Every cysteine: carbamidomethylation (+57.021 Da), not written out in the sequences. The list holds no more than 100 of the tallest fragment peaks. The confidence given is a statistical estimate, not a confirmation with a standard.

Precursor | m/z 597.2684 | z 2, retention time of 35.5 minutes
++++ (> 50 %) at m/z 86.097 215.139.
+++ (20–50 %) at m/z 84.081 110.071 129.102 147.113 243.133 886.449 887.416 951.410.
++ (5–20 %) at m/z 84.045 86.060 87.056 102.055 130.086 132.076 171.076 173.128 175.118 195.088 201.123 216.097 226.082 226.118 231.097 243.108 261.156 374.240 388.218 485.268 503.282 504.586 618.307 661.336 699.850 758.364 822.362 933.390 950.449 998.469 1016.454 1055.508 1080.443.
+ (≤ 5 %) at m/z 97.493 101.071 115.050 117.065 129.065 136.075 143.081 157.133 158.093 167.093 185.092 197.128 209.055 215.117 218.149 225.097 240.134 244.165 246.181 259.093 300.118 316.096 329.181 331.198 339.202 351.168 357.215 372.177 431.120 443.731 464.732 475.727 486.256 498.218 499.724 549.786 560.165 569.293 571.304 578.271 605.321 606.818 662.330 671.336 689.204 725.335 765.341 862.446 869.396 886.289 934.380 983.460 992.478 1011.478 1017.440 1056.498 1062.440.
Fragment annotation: 147.113 -> y1 +K | 261.156 -> y2 +N | 374.240 -> y3 +I | 503.282 -> y4 +Q(deam) | 618.307 -> y5 +D | 765.341 -> y6 +M(ox) | 822.362 -> y7 +G | 951.410 -> y8 +E | 1080.443 -> y9 +E | 243.133 -> b2 +IE | 372.177 -> b3 +E | 933.390 -> b8 | 129.102 -> y1-18 | 130.086 -> y1-17 | 357.215 -> y3-17 | 485.268 -> y4-18 | 486.256 -> y4-17 | 758.364 -> y7-64 | 887.416 -> y8-64 | 934.380 -> y8-17 | 1016.454 -> y9-64 | 1062.440 -> y9-18 | 215.139 -> a2 | 231.097 -> int EE-28 | 259.093 -> int EE | 84.045 -> immonium E-18 | 84.081 -> immonium K-17 | 86.097 -> immonium L/I | 87.056 -> immonium N | 102.055 -> immonium E
Best candidate: IEEGM(ox)DQ(deam)INK
Match confidence: 98%
Formula: C48H80N12O21S; Theoretical neutral mass: 1192.5282 Da; Precursor mass error: -5.0 ppm; Intensity explained: 59%; Cleavages seen: 9 of 9; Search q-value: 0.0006; Measured neutral mass: 1192.522 Da; Order taken from the database: none

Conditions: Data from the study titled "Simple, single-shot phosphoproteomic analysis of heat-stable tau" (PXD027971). Species in the dataset: Macaca mulatta and Rattus norvegicus. Sample details: material: dorsolateral prefrontal cortex; time: 15.5 years of age; age group: young; extract: heat-stable fraction, total lysate (unenriched). For digestion, trypsin was used. The instrument in this experiment was Q Exactive.